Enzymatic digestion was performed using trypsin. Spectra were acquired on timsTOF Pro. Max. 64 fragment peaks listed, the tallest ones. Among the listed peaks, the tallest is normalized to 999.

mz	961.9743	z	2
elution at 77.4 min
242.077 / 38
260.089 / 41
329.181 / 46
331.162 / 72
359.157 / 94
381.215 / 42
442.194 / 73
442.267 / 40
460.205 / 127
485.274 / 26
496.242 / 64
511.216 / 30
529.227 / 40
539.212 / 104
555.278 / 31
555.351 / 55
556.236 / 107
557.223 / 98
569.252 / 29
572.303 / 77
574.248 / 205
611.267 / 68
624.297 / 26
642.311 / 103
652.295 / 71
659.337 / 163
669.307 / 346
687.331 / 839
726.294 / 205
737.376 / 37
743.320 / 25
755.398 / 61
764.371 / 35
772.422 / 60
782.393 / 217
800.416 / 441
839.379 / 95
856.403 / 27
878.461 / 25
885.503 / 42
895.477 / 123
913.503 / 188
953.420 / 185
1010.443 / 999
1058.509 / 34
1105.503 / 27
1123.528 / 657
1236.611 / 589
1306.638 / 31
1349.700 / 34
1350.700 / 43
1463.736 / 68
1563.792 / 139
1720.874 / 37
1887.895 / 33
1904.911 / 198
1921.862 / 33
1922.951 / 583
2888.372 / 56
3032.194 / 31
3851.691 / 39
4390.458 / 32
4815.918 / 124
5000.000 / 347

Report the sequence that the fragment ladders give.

The uncharged mass of the precursor at m/z 961.9743 (2+) is 1921.934 Da.

The y ions, taken from the C-terminus, build up from water plus a proton (19.018):
y ion 381.215: +362.197 = a stretch that the mass alone does not identify
y ion 496.242: +115.027 = D
y ion 611.267: +115.025 = D
y ion 726.294: +115.027 = D
y ion 839.379: +113.085 = L/I
y ion 953.420: +114.041 = N
y ion 1010.443: +57.023 = G
y ion 1123.528: +113.085 = L/I
y ion 1236.611: +113.083 = L/I
y ion 1349.700: +113.089 = L/I
y ion 1463.736: +114.036 = N
y ion 1720.874: +257.138 = possibly E + K, or R + T
Delta (MH+ - last y): 202.07 = possibly A + M, or D + S

b ions in order from the N-terminus, measured from a proton (1.007):
b ion 260.089: +259.082 = possibly C(+57.02) + V, or M + Q
b ion 359.157: +99.068 = V
b ion 460.205: +101.048 = T
b ion 574.248: +114.043 = N
b ion 687.331: +113.083 = L/I
b ion 800.416: +113.085 = L/I
b ion 913.503: +113.087 = L/I

The complement of y 1720.874 lies 57.01 from b 260.089: G

That gives <gap 202.07>GVTNLLLGNLDDD<gap 362.197>; these steps do not settle the rest. L is written for L/I.

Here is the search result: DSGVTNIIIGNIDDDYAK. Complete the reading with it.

202.07 Da is DS, whose residues add up to 202.059.
362.197 Da is YAK, whose residues add up to 362.195.
Peptide mass: 1921.927 Da (calculated).

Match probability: 99%
Peak identities: 1010.44 is y9 | 687.33 is b7 | 1123.53 is y10 | 1236.61 is y11 | 800.42 is b8 | 726.29 is y6 | 574.25 is b6 | 913.50 is b9 | 953.42 is y8 | 659.34 is a7 | 460.21 is b5 | 556.24 is b6-H2O | 557.22 is b6-NH3 | 839.38 is y7 | 359.16 is b4 | 442.19 is b5-H2O | 331.16 is a4 | 1463.74 is y13 | 611.27 is y5 | 496.24 is y4 | 772.42 is a8 | 329.18 is internal-TNI | 1350.70 is y12 13C | 381.22 is y3 | 885.50 is a9 | 260.09 is b3 | 442.27 is internal-TNII | 242.08 is b3-H2O | 1720.87 is y16 | 1349.70 is y12